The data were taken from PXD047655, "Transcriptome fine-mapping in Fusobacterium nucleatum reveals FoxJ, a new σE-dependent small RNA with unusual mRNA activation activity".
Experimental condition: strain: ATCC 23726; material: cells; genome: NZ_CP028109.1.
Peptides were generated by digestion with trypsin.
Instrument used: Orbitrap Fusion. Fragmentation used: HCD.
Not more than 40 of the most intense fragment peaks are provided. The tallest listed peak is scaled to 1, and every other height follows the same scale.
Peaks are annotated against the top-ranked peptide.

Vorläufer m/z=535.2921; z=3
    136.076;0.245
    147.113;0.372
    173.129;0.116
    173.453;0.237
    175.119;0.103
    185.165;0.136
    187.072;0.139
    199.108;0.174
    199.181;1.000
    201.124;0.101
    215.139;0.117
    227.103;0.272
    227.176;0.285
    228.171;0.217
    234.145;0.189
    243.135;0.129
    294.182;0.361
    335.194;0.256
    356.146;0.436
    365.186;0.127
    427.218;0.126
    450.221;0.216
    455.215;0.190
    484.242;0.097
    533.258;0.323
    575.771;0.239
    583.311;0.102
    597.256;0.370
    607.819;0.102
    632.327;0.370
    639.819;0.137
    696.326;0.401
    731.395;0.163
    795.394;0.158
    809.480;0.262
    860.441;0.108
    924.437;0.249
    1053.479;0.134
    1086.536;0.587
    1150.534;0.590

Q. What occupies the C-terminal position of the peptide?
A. K (lysine).

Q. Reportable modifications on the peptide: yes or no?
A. Yes. On the peptide: oxidation on M10.

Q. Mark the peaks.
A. 147.113 = y1, 234.145 = y2, 335.194 = y3, 450.221 = y4, 597.256 = y5, 696.326 = y6, 795.394 = y7, 924.437 = y8, 1053.479 = y9, 1150.534 = y10, 575.771 = y10++, 639.819 = y11++, 227.176 = b2, 809.480 = b7, 533.258 = y5-CH4SO, 632.327 = y6-CH4SO, 731.395 = y7-CH4SO, 860.441 = y8-CH4SO, 1086.536 = y10-CH4SO, 607.819 = y11-CH4SO++, 199.181 = a2, 199.108 = internal PE-CO, 227.103 = internal PE, 228.171 = internal VK, 356.146 = internal PEE, 455.215 = internal PEEV, 484.242 = internal KPEE

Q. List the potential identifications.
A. LLVKPEEVVM[Oxidation]DTSK
Posterior probability: 99%
Other possibilities: none

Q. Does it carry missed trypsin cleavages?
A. No missed sites.

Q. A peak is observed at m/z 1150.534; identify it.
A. For m/z 1150.534, the assignment is y10: the last 10 residues (PEEVVMDTSK), charge 1+.

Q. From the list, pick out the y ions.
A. y1, y2, y3, y4, y5, y6, y7, y8, y9, y10 and y11.